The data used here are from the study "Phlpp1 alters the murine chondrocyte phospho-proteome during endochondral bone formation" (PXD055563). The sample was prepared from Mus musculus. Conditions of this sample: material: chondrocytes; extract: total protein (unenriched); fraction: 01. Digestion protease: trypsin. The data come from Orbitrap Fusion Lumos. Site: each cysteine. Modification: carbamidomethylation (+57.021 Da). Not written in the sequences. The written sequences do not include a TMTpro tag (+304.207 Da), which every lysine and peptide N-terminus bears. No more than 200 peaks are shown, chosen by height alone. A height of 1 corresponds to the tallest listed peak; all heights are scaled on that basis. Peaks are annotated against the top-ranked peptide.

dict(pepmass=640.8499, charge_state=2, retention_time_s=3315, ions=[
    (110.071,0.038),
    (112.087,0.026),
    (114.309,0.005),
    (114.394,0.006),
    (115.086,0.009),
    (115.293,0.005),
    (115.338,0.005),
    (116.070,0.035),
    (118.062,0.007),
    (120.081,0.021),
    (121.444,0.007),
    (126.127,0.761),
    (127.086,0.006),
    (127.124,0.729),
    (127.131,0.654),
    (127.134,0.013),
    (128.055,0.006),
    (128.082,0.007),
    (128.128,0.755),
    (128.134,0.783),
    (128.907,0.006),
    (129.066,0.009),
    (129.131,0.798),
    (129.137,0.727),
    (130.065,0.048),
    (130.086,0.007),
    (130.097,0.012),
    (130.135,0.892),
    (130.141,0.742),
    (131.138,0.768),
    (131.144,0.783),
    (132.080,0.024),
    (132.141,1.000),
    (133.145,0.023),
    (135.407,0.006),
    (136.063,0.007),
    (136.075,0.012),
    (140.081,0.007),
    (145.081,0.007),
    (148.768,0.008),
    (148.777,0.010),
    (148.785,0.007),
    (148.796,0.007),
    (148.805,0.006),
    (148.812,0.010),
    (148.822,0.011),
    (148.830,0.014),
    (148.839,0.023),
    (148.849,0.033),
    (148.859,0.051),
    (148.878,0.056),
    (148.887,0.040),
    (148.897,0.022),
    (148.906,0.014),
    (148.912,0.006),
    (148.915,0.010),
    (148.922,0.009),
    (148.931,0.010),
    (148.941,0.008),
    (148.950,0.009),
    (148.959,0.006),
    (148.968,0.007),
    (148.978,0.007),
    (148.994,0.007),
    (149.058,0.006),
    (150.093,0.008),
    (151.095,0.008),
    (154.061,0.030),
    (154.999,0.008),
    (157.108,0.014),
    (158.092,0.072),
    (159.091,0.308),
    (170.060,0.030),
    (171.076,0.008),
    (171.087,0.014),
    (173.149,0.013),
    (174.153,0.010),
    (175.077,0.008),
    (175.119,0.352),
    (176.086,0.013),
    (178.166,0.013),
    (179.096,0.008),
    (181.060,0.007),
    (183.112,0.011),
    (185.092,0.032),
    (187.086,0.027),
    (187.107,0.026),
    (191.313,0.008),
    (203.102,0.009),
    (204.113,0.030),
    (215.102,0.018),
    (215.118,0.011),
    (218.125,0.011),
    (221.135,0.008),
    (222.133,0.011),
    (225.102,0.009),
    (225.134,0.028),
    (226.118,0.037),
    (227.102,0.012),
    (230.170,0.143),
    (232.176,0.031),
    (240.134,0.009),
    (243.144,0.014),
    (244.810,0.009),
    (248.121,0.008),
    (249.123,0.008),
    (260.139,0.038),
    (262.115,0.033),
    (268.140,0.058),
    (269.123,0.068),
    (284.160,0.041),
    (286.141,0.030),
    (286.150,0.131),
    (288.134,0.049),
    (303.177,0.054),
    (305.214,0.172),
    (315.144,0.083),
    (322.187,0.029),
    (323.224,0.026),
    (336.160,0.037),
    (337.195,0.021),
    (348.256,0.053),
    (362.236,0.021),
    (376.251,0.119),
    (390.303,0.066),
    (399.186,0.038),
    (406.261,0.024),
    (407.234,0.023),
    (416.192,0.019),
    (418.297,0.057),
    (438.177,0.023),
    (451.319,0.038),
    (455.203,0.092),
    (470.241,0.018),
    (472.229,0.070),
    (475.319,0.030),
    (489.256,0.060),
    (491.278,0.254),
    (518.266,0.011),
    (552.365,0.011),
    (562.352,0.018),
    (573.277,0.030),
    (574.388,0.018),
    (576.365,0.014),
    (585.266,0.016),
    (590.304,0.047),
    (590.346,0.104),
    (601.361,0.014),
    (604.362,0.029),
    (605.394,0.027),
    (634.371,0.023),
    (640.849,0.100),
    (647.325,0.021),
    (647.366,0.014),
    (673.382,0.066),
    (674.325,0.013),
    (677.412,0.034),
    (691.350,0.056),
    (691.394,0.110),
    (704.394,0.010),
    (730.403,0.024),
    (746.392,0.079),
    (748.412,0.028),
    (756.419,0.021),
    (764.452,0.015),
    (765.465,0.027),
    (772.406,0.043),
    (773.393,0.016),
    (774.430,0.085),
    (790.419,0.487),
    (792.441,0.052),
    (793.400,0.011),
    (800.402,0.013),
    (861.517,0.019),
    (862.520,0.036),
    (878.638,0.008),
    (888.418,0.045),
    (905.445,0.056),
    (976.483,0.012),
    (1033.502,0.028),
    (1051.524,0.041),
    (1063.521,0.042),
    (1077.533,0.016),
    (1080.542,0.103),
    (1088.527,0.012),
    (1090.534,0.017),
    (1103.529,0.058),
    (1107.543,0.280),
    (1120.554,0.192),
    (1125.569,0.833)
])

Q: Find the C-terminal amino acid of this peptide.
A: Arginine [R].

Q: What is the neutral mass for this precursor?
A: 1279.685 Da, obtained as 2 × (m/z − 1.00728).

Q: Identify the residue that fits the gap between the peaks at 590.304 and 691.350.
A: The peaks are 101.046 apart, matching threonine (T) with residue mass 101.048.

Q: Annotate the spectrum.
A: 175.119: y1, 303.177: y2, 489.256: y3, 590.304: y4, 691.350: y5, 790.419: y6, 905.445: y7, 376.251: b1, 491.278: b2, 590.346: b3, 691.394: b4, 792.441: b5, 157.108: y1-H2O, 158.092: y1-NH3, 286.150: y2-NH3, 472.229: y3-NH3, 573.277: y4-NH3, 674.325: y5-NH3, 772.406: y6-H2O, 773.393: y6-NH3, 888.418: y7-NH3, 673.382: b4-H2O, 774.430: b5-H2O, 348.256: a1, 562.352: a3, 640.849: parent++, 185.092: int. TT-H2O, 187.107: int. DV-CO, 203.102: int. TT, 215.102: int. DV, 260.139: int. TW-CO, 288.134: int. TW, 315.144: int. WQ, 416.192: int. TWQ, 112.087: imm(R-NH3), 159.091: imm(W), 305.214: tag ion, 126.127: reporter, 127.124: reporter, 127.131: reporter, 127.134: reporter, 128.128: reporter, 128.134: reporter, 129.131: reporter, 129.137: reporter, 130.135: reporter, 130.141: reporter, 131.138: reporter, 131.144: reporter, 132.141: reporter, 133.145: reporter

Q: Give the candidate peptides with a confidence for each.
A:
  ADVTTWQR: 0.99

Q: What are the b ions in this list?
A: b1, b2, b3, b4 and b5.